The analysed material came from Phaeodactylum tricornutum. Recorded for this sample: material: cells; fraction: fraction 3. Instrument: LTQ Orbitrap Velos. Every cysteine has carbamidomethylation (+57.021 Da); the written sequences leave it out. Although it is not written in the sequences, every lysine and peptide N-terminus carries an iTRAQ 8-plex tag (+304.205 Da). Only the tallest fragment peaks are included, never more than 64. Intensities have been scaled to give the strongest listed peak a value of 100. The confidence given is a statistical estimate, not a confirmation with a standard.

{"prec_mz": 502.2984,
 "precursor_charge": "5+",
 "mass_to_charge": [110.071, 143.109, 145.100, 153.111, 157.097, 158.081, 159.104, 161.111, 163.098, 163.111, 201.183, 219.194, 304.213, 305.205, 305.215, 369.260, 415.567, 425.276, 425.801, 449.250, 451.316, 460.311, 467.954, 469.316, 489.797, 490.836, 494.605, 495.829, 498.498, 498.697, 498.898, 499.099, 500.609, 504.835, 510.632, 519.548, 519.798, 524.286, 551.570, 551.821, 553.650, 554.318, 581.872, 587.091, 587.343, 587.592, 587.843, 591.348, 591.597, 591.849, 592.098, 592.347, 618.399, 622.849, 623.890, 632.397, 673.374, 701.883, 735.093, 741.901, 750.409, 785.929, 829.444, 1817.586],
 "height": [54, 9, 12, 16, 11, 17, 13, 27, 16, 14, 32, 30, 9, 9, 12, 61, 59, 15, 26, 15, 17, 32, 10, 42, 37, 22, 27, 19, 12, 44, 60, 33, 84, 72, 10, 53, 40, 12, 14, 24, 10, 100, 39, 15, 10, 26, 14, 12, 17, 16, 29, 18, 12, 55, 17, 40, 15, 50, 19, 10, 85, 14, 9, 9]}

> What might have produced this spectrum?
KLSAPGTHEELERK [0.99]

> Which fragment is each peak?
554.32 is y6++, 750.41 is y10++, 500.61 is y10+++, 504.84 is b4++, 369.26 is b1++, 498.90 is precursor-NH3^5, 415.57 is y7+++, 622.85 is y7++, 110.07 is Imm-H, 701.88 is y9++, 498.70 is precursor-H2O^5, 469.32 is b3++, 632.40 is b7++, 581.87 is b6++, 489.80 is y5++, 499.10 is precursor-NH3^5 iso1, 460.31 is b3-H2O++, 425.80 is b2++, 495.83 is b4-H2O++, 623.89 is b7-NH3++, 451.32 is y1, 425.28 is y4++, 449.25 is y8+++, 673.37 is y8++, 785.93 is y11++, 591.35 is b11+++, 305.22 is intact tag, 524.29 is y11+++, 510.63 is b9+++, 741.90 is y10-NH3++, 553.65 is b10+++, 304.21 is y2++, 829.44 is y12++